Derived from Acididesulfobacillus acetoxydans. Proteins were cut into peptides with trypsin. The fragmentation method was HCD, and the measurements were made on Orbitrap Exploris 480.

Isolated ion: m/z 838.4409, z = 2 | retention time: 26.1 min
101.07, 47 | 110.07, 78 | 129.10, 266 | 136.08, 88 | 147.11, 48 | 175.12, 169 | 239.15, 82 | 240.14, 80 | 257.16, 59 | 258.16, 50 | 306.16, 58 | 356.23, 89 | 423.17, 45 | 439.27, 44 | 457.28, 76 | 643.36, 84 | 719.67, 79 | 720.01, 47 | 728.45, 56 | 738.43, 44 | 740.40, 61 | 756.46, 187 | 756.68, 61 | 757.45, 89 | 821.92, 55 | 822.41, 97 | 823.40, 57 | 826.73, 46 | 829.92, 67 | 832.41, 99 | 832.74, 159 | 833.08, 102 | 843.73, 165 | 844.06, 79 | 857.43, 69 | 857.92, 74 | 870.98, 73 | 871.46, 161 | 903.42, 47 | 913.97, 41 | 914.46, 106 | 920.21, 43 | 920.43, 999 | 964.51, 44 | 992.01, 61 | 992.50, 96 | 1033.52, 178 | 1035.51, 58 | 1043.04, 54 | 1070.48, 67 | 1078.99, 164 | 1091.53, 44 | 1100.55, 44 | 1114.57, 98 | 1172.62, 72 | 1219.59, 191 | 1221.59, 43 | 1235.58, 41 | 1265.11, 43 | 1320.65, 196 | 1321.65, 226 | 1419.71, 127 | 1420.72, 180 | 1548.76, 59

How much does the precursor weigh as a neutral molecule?
Computed: 1674.867 Da. Method: (m/z − 1.00728) × 2.

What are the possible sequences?
KQVTWIPAYGPEMR
Posterior probability: 0.99

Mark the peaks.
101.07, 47 [Q immonium] | 110.07, 78 [none] | 129.10, 266 [none] | 136.08, 88 [Y immonium] | 147.11, 48 [none] | 175.12, 169 [y1] | 239.15, 82 [b2-H2O] | 240.14, 80 [b2-NH3] | 257.16, 59 [b2] | 258.16, 50 [none] | 306.16, 58 [y2] | 356.23, 89 [b3] | 423.17, 45 [none] | 439.27, 44 [b4-H2O] | 457.28, 76 [b4] | 643.36, 84 [b5] | 719.67, 79 [none] | 720.01, 47 [none] | 728.45, 56 [none] | 738.43, 44 [none] | 740.40, 61 [none] | 756.46, 187 [none] | 756.68, 61 [none] | 757.45, 89 [none] | 821.92, 55 [none] | 822.41, 97 [none] | 823.40, 57 [none] | 826.73, 46 [none] | 829.92, 67 [none] | 832.41, 99 [none] | 832.74, 159 [none] | 833.08, 102 [none] | 843.73, 165 [none] | 844.06, 79 [none] | 857.43, 69 [none] | 857.92, 74 [none] | 870.98, 73 [none] | 871.46, 161 [none] | 903.42, 47 [y8-NH3] | 913.97, 41 [none] | 914.46, 106 [none] | 920.21, 43 [none] | 920.43, 999 [y8] | 964.51, 44 [none] | 992.01, 61 [none] | 992.50, 96 [none] | 1033.52, 178 [y9] | 1035.51, 58 [none] | 1043.04, 54 [none] | 1070.48, 67 [none] | 1078.99, 164 [none] | 1091.53, 44 [none] | 1100.55, 44 [none] | 1114.57, 98 [none] | 1172.62, 72 [none] | 1219.59, 191 [y10] | 1221.59, 43 [none] | 1235.58, 41 [none] | 1265.11, 43 [none] | 1320.65, 196 [y11] | 1321.65, 226 [y11 iso1] | 1419.71, 127 [y12] | 1420.72, 180 [y12 iso1] | 1548.76, 59 [none]

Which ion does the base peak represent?
Peak at m/z 920.43, assigned y8: the last 8 residues (PAYGPEMR), charge 1+.

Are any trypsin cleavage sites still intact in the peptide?
Yes, 1: after K1.